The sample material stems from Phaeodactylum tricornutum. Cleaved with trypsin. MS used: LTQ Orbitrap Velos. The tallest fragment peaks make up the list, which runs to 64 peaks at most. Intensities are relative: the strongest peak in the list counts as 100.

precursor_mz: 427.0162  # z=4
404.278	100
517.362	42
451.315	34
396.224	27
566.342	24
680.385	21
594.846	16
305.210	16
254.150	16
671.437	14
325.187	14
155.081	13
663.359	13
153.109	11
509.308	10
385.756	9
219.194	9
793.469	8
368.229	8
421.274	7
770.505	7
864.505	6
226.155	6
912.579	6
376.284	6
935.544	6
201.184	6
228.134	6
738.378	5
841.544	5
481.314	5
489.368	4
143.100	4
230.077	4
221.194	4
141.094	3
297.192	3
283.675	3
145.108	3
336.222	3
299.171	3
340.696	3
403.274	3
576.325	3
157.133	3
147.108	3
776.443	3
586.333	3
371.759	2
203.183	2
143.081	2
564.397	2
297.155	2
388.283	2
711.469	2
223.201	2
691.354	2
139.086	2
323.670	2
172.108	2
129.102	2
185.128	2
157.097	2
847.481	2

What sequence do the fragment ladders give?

Neutral mass 1704.036 Da (precursor m/z 427.0162, 4+).

y series | from C-terminus | start H2O + H+ (19.018):
y1 451.315: +432.297 = K(+304.21)
y2 566.342: +115.027 = D
y3 680.385: +114.043 = N
y4 793.469: +113.084 = L/I
y5 864.505: +71.036 = A
y6 935.544: +71.039 = A
Last y ion to whole peptide (MH+): 769.50 = residues not identified by this step

b ladder as read from the N-terminus, with a proton (1.007) as the base:
b1 404.278: +403.271 = V with the terminal +304.21
b2 517.362: +113.084 = L/I
b4 671.437: +154.075 = a gap, perhaps G + P
b5 770.505: +99.068 = V
b6 841.544: +71.039 = A
b7 912.579: +71.035 = A

What the steps support is [+304.2054]-VL[154.075]VAALNDK[+304.2054]; they leave the rest open. Mass does not tell L from I, so L stands for either.

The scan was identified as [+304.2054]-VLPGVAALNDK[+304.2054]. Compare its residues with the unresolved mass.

154.075 Da is PG, whose residues add up to 154.074.
The peptide's calculated mass is 1704.040 Da.

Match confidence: very strong
Ion assignments:
ion	m/z
y1	451.315
y2	566.342
y2²⁺	283.675
y3	680.385
y3²⁺	340.696
y4	793.469
y5	864.505
y6	935.544
y9²⁺	594.846
b1	404.278
b2	517.362
b4	671.437
b5	770.505
b6	841.544
b7	912.579
y3-NH3	663.359
y4-NH3	776.443
y5-NH3	847.481
y9-NH3²⁺	586.333
a1	376.284
a2	489.368
GV-CO internal	129.102
AA internal	143.081
PG internal	155.081
GV internal	157.097
AL-CO internal	157.133
AL internal	185.128
LN internal	228.134
ND internal	230.077
PGV internal	254.150
ALN internal	299.171
PGVA internal	325.187
PGVAA internal	396.224
PGVAAL internal	509.308
intact tag	305.210